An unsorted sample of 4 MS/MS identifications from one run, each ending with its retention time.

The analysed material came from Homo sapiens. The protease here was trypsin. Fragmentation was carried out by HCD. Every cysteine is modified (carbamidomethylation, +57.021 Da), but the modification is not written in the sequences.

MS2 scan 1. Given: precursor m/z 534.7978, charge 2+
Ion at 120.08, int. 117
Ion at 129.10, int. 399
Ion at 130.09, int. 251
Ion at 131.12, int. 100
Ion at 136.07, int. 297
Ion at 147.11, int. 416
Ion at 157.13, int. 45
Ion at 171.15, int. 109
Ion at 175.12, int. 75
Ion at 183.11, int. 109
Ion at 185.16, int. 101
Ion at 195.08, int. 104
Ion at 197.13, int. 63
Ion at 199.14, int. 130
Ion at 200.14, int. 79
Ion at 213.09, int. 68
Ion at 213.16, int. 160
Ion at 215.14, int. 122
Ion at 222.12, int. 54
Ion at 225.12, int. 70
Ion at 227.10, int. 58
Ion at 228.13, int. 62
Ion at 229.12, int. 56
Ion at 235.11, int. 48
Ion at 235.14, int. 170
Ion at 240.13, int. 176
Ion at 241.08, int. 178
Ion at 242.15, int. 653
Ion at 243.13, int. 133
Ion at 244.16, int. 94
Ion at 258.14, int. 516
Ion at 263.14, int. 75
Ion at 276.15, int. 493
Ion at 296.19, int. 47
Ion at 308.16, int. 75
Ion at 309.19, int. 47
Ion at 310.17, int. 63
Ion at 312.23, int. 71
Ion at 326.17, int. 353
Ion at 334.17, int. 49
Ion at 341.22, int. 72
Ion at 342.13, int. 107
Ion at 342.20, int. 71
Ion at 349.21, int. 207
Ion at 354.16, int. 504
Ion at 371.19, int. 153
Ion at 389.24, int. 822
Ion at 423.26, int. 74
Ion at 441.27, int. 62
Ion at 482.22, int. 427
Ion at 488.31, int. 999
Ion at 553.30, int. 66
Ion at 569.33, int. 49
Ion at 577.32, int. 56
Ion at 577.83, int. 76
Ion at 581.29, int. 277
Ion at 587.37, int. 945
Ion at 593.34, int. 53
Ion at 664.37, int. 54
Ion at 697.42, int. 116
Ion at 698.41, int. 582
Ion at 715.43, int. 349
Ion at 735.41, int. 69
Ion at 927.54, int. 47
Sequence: [-17.0265]-QEIQVVLEK
Probability: 99%
Lower-ranked matches: none
Annotation: y4 (488.31) | y5 (587.37) | y3 (389.24) | int(IQ) (242.15) | y6-NH3 (698.41) | y2-H2O (258.14) | b3 (354.16) | y2 (276.15) | b4 (482.22) | y1 (147.11) | y1-H2O (129.10) | a3 (326.17) | y6 (715.43) | b5 (581.29) | y1-NH3 (130.09) | y6-H2O^2 (349.21) | b2 (241.08) | int(VL) (213.16) | int(EIQ) (371.19) | int(EI) (243.13) | int(VV) (199.14) | int(EI-CO) (215.14) | y6-H2O (697.42) | int(VV-CO) (171.15) | int(VL-CO) (185.16) | int(QV-CO) (200.14) | int(IQV) (341.22) | int(VVL) (312.23) | int(VLE) (342.20) | int(EI-H2O) (225.12) | a2 (213.09) | a5 (553.30) | int(QV) (228.13) | int(VVLE) (441.27)
RT (min): 43.5

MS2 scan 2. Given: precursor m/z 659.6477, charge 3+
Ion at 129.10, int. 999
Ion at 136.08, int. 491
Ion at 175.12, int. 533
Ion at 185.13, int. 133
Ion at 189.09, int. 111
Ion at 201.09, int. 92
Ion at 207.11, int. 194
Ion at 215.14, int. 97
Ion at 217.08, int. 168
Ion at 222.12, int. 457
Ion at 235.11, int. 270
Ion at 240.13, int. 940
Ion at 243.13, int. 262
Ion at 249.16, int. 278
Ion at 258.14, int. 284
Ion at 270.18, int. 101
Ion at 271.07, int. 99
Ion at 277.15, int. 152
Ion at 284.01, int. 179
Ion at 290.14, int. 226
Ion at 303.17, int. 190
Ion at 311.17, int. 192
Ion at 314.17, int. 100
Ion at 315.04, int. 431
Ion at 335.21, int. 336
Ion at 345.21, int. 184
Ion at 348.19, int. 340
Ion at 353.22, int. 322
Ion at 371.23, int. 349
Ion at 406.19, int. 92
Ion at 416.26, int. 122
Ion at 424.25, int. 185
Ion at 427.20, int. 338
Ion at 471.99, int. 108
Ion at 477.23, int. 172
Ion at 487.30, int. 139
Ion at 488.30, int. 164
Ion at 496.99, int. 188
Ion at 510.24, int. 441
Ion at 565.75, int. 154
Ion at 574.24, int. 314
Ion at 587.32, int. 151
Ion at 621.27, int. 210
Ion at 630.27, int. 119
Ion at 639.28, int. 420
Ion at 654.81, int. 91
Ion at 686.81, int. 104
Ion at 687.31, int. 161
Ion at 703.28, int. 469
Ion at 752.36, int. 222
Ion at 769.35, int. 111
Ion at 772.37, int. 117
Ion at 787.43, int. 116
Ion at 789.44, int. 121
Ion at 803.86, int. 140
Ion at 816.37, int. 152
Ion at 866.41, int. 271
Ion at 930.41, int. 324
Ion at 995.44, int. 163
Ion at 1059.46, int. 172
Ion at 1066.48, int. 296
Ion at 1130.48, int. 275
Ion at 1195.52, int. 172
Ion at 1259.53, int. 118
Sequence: EKIAYLEAENLEM[+15.9949]HDR
Probability: 99%
Lower-ranked matches: none
Annotation: b2-H2O (240.13) | y1 (175.12) | imm(Y) (136.08) | y5 (703.28) | y4-CH4SO (510.24) | y5-CH4SO (639.28) | b3 (371.23) | int(IAY) (348.19) | y3 (427.20) | y7 (930.41) | b3-H2O (353.22) | y4 (574.24) | y9-CH4SO (1066.48) | b2 (258.14) | int(YL-CO) (249.16) | y9 (1130.48) | y7-CH4SO (866.41) | int(AY) (235.11) | int(LE) (243.13) | y2 (290.14) | y6-CH4SO (752.36) | y10-H2O^2 (621.27) | int(AY-CO) (207.11) | b4-H2O (424.25) | int(AYLE) (477.23) | y10-CH4SO (1195.52) | y8-CH4SO (995.44) | y11^2 iso1 (687.31) | y9^2 (565.75) | int(YL) (277.15) | y6 (816.37) | b5-H2O (587.32) | y13^2 (803.86) | int(IA) (185.13) | y10^2 (630.27) | y10 (1259.53) | y11^2 (686.81) | int(LEA) (314.17) | int(LE-CO) (215.14) | int(YLE) (406.19) | int(EA) (201.09) | y11-CH4SO^2 (654.81)
RT (min): 36.3

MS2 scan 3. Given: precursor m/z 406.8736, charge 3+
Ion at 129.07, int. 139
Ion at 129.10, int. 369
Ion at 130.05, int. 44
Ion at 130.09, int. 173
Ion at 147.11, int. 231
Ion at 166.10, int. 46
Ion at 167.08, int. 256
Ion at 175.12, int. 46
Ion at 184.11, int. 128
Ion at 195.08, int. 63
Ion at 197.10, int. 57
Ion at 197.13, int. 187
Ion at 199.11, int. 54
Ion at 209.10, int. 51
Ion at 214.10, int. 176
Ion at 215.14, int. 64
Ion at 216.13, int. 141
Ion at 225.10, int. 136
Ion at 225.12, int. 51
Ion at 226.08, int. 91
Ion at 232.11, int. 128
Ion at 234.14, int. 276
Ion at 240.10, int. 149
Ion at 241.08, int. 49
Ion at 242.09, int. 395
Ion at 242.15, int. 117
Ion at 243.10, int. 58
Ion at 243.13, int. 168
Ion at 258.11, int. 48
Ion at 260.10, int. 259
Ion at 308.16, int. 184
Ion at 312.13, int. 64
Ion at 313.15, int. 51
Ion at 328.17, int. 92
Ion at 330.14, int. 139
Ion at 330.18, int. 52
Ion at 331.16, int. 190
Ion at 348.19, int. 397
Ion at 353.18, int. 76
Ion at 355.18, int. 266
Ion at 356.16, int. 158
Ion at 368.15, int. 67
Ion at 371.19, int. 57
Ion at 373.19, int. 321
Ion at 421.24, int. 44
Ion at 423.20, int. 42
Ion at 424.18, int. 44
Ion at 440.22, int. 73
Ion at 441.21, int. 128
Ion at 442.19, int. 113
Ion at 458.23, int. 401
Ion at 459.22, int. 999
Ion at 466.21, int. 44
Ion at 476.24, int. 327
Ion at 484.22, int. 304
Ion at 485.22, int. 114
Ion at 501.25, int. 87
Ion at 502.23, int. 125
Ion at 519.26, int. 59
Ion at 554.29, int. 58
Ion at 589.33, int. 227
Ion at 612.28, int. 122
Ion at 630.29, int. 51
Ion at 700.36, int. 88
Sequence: QMIEQLQNSK
Probability: 99%
Lower-ranked matches: none
Annotation: y4-NH3 (459.22) | y4-H2O (458.23) | y3 (348.19) | b2-H2O (242.09) | y1-H2O (129.10) | y4 (476.24) | b3 (373.19) | b4-H2O (484.22) | y2 (234.14) | b3-H2O (355.18) | b2 (260.10) | y1 (147.11) | y5 (589.33) | y3-NH3 (331.16) | y1-NH3 (130.09) | int(IE) (243.13) | int(EQ-H2O) (240.10) | y2-H2O (216.13) | int(QNS) (330.14) | a2 (232.11) | b4 (502.23) | b5-H2O (612.28) | int(QL) (242.15) | y6-NH3 (700.36) | int(IEQ-H2O) (353.18) | int(IE-CO) (215.14) | int(QNS-H2O) (312.13) | int(IEQ) (371.19) | y3-H2O (330.18) | int(IE-H2O) (225.12) | b5 (630.29) | int(EQ) (258.11)
RT (min): 31.6

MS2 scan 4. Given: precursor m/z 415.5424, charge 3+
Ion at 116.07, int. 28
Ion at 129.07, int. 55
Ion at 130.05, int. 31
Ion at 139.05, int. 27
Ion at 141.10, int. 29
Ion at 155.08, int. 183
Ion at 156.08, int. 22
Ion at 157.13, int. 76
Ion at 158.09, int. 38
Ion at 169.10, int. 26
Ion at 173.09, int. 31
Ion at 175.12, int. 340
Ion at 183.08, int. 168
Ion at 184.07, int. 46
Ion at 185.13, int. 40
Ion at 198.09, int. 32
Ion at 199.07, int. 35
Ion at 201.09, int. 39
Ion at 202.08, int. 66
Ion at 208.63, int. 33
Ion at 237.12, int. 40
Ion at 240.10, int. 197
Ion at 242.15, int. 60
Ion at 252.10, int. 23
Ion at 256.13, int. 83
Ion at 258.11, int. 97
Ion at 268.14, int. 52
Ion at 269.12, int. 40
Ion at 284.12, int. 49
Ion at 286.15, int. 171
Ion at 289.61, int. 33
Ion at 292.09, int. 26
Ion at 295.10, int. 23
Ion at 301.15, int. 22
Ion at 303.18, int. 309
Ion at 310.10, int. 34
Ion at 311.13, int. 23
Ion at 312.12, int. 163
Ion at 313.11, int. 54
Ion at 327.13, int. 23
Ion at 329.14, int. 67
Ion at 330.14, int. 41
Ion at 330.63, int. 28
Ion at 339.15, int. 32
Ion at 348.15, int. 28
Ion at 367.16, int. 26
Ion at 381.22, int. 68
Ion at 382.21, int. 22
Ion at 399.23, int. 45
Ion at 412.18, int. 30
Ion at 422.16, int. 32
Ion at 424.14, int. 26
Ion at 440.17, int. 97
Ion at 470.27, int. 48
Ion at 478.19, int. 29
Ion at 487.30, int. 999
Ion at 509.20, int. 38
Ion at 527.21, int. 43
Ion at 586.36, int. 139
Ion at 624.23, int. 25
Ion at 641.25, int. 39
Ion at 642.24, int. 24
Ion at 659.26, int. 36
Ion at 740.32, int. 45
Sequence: EAEQSNVALQR
Probability: 99%
Lower-ranked matches: none
Annotation: y4 (487.30) | y1 (175.12) | y2 (303.18) | int(EQ-H2O) (240.10) | y2-NH3 (286.15) | b2-H2O (183.08) | b3-H2O (312.12) | y5 (586.36) | int(EQ) (258.11) | b4-H2O (440.17) | int(AL-CO) (157.13) | int(AEQ) (329.14) | int(SN) (202.08) | int(LQ) (242.15) | y4-NH3 (470.27) | int(SN-H2O) (184.07) | y3-NH3 (399.23) | b7-H2O (740.32) | b5-H2O (527.21) | int(QSN) (330.14) | int(AL) (185.13) | b2 (201.09) | b6-H2O (641.25) | y1-NH3 (158.09) | b6 (659.26) | y3^2 (208.63) | a2 (173.09) | int(AEQ-H2O) (311.13) | int(SNV) (301.15)
RT (min): 26.6